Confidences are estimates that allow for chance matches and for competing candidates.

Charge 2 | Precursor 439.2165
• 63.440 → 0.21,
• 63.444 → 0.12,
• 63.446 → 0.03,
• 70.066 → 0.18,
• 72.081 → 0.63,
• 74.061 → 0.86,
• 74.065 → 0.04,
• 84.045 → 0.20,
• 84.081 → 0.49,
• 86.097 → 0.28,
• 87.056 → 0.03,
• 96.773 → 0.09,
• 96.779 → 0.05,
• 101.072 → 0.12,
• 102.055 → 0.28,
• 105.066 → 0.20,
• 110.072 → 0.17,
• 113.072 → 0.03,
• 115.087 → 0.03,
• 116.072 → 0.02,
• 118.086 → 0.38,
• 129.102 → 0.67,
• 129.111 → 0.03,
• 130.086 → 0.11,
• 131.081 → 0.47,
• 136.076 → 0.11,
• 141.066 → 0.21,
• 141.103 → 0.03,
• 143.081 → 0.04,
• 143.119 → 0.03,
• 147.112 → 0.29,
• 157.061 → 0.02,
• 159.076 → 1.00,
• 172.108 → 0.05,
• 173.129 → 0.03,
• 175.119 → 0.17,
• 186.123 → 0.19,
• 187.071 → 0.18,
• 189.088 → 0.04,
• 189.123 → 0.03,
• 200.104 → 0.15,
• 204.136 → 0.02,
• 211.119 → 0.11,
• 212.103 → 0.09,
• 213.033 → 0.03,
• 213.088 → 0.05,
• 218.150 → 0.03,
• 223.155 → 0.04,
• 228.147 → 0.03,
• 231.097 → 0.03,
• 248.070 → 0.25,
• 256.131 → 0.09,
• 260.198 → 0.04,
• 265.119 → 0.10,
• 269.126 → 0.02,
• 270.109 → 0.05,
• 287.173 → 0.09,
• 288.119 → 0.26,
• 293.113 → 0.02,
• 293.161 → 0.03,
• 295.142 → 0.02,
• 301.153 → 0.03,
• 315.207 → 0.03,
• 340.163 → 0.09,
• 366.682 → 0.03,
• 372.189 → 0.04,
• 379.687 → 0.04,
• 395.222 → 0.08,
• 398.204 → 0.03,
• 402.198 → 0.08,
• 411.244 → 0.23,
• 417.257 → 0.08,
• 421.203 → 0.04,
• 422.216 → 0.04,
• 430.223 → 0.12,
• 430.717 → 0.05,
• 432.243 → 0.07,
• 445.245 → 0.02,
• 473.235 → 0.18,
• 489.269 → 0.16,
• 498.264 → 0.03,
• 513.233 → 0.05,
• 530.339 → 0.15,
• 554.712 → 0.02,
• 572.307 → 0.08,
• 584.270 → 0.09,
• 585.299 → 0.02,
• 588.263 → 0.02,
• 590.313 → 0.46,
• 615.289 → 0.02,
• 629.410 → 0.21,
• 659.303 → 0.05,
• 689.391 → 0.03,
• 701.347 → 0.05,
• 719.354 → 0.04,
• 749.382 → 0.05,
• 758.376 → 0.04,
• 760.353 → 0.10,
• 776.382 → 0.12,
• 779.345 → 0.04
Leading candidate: TGETGKDAV
Confidence in the match: 99%
Theoretical neutral mass: 876.4189 Da
Mass error: -0.5 ppm
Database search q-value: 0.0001
Precursor neutral mass: 876.418 Da
Peak identities: 72.081: immonium V, 74.061: a1, 84.045: immonium E-18, 84.081: immonium K-17, 102.055: immonium E, 118.086: y1, 131.081: a2, 141.066: b2-18, 159.076: b2, 189.123: y2, 270.109: b3-18, 287.173: internal TGK, 288.119: b3, 301.153: internal GKD, 372.189: internal GKDA, 379.687: y8-18(2+), 402.198: internal TGKD, 432.243: y4, 489.269: y5, 572.307: y6-18, 590.313: y6, 701.347: y7-18, 719.354: y7, 758.376: y8-18, 760.353: b8, 776.382: y8

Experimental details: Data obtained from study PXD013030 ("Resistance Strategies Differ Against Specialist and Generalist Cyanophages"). Proteins extracted in 2% SDC with sonication, reduced, alkylated and digested twice with trypsin, desalted on C18 tips; label-free reverse-phase nanoLC (180 min gradient) on a Q Exactive Plus, positive mode, top-10 HCD. Digest: trypsin. Fragmentation used: HCD.